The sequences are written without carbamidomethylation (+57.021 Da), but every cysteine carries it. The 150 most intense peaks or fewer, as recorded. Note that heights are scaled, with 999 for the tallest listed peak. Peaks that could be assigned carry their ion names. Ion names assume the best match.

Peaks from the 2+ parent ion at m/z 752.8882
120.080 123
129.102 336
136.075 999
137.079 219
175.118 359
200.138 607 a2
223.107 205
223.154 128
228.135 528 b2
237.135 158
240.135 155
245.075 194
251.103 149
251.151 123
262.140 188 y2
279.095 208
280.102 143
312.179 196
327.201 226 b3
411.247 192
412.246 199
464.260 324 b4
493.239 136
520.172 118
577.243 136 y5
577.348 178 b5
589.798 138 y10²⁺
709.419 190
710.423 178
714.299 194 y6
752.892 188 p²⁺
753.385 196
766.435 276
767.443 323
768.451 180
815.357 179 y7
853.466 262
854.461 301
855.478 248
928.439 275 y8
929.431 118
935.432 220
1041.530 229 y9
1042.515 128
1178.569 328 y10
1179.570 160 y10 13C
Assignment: NLVHIITHGEEKD
ID confidence: 99%
PTMs: none | Formula: C65H105N19O22 | Share of listed intensity explained: 36% | Bond coverage: 8 of 12 | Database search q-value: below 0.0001 | Residues whose order the peaks leave open: N1-L2, G9-E11, K12-D13

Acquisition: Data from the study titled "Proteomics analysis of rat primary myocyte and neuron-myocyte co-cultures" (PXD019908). Sample species: Rattus norvegicus. Peptides were generated by digestion with trypsin. Acquisition was done on Q Exactive.